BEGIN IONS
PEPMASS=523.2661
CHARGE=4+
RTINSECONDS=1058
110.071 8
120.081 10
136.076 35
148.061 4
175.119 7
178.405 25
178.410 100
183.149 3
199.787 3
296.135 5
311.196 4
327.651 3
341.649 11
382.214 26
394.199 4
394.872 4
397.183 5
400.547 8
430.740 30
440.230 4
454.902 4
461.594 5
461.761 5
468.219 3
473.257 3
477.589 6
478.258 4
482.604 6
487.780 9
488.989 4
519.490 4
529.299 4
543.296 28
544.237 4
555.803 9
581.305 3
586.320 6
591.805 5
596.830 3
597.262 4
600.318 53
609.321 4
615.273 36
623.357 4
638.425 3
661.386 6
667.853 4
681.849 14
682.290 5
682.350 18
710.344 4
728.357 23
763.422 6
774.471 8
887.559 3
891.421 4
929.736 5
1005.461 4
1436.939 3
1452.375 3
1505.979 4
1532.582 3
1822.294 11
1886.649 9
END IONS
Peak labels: 148.061 y1, 544.237 y5, 615.273 y6, 728.357 y7, 891.421 y8, 1005.461 y9, 763.422 b7, 382.214 b7^2, 430.740 b8^2, 543.296 b10^2, 600.318 b11^2, 400.547 b11^3, 681.849 b12^2, 454.902 b12^3, 597.262 y6-H2O, 710.344 y7-H2O, 591.805 b11-NH3^2, 296.135 int. ASH, 397.183 int. ASHT, 110.071 imm H, 136.076 imm Y, 682.350 b12^2+i
Candidate: RLEIHGGPPQNYIASHTAE, probability 90%
Elemental formula: C91H140N28O29
Theoretical neutral mass: 2089.0341 Da
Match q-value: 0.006
Observed mass: 2089.035 Da
Termini: one end was not made by the enzyme
Stretches of unproven order: R1-G7, P9-Q10, S15-A18

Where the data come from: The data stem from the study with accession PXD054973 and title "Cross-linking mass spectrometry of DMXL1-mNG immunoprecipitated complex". In terms of species, the sample is from Homo sapiens. Experimental condition: strain: U2OS; material: cells; genotype: DMXL1-mNeonGreen tagged; extract: anti-mNeonGreen immunoprecipitate, DSSO cross-linked peptides. The protein sample was treated with trypsin for digestion. Mass spectrometer: Orbitrap Fusion Lumos. Fragmentation method: HCD.